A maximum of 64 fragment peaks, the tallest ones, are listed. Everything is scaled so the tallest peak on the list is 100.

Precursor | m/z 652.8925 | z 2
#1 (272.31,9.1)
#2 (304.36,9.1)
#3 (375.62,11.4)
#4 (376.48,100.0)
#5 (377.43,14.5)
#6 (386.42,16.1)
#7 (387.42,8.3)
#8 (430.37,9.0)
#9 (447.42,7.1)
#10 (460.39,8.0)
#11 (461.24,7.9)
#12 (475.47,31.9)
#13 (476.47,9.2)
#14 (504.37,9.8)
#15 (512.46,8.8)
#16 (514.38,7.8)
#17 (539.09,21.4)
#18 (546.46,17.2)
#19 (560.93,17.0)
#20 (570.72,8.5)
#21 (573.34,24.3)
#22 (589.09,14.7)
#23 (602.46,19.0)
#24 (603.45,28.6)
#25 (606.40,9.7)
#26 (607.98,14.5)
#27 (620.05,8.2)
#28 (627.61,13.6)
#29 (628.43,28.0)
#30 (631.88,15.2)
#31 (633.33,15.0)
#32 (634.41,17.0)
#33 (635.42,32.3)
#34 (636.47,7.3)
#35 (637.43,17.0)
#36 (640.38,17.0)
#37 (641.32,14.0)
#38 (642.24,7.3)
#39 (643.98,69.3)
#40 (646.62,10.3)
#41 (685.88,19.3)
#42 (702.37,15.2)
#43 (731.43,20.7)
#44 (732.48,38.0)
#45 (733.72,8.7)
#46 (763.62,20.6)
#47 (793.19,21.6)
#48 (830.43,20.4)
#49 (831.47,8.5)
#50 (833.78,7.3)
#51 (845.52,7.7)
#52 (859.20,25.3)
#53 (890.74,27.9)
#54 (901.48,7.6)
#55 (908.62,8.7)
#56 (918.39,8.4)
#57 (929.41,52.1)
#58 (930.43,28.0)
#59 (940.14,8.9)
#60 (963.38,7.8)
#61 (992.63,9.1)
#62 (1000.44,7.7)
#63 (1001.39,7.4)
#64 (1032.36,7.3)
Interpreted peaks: y1 376.48, y2 475.47, y3 603.45, y4 732.48, y5 845.52, y6 992.63, y7^2 560.93, b4 460.39, b5 573.34, b6 702.37, b7 830.43, b8 929.41, a8 901.48, precursor-H2O^2 643.98, y1 isotope 377.43, y2 isotope 476.47, b7 isotope 831.47, b8 isotope 930.43
Shortlist:
#1 ALQFLEQVK[TMT6plex], 99%
PTMs: a TMT 6/10/11-plex tag on K9 | Precursor error: +0.1 ppm | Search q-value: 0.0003 | Protein match: T-complex protein 1 subunit zeta (Cct6a, P80317) | Neutral mass: 1303.770 Da

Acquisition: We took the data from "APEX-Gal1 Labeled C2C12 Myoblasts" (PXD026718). The sample was sourced from Mus musculus. Sample details: strain: C2C12; material: myoblast cells; treatment: APEX-galectin-1 proximity labeling; extract: streptavidin enrichment of biotinylated proteins. Proteins were digested with trypsin. Fragmentation by CID; spectra measured on Orbitrap Fusion. MS2 resolution: low (0.5 m/z tolerance).